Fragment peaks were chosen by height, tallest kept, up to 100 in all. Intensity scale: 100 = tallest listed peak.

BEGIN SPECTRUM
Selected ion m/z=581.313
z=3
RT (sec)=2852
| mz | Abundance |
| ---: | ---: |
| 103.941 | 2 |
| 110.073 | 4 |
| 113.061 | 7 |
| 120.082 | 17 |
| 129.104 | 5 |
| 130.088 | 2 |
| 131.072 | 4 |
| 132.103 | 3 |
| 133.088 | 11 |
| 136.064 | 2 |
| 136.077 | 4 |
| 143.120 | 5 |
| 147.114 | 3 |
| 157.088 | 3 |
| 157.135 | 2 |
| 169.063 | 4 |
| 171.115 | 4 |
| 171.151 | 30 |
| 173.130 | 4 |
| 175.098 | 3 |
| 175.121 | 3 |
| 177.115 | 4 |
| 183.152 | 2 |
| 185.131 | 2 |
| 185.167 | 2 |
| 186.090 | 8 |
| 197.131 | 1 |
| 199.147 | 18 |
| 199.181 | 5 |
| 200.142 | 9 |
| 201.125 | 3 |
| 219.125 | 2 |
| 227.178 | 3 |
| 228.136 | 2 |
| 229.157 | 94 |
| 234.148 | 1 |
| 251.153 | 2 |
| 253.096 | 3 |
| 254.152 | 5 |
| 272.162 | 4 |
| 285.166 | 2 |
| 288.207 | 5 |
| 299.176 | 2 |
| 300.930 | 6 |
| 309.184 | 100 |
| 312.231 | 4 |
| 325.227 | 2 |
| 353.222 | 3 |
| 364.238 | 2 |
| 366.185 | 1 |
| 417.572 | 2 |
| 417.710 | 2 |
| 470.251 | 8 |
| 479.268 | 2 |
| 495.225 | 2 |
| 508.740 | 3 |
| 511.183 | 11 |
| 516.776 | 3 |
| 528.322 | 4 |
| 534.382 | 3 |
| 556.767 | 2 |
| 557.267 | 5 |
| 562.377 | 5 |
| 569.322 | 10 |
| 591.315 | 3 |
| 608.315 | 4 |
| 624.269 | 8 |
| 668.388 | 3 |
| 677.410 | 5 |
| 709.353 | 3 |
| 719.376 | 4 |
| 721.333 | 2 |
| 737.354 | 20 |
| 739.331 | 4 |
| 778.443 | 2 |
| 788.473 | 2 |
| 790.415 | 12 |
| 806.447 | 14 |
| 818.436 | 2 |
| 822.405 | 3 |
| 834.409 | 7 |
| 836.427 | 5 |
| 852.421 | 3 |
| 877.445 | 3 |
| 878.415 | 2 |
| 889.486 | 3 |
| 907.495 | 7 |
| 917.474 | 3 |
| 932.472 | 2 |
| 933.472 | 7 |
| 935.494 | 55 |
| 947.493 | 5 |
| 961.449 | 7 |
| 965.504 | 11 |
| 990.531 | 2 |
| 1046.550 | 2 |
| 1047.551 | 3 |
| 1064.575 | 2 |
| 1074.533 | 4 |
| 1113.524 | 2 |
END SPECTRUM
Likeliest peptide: (pyro)-QLNEHQIDIVVGTHR
Chance of being right: 0.90
Mods: cyclisation to pyroglutamate on the N-terminus; Monoisotopic mass: 1740.8907 Da; Explained intensity: 6%; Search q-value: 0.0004; Residues whose order the peaks leave open: Q1-D8, G12-H14
Annotation:
imm H 110.073
y_1 175.121
a_2 197.131
y_5++ 285.166
y_4 470.251
y_5 569.322
y_6 668.388
b_8 961.449
b_9 1074.533

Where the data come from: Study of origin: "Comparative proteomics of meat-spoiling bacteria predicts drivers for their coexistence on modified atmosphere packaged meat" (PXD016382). Conditions of this sample: material: bacterial cells; medium: meat simulation medium; time: exponential growth phase. Digested with trypsin. Tandem mass spectra were obtained on Q Exactive HF-X by means of HCD fragmentation.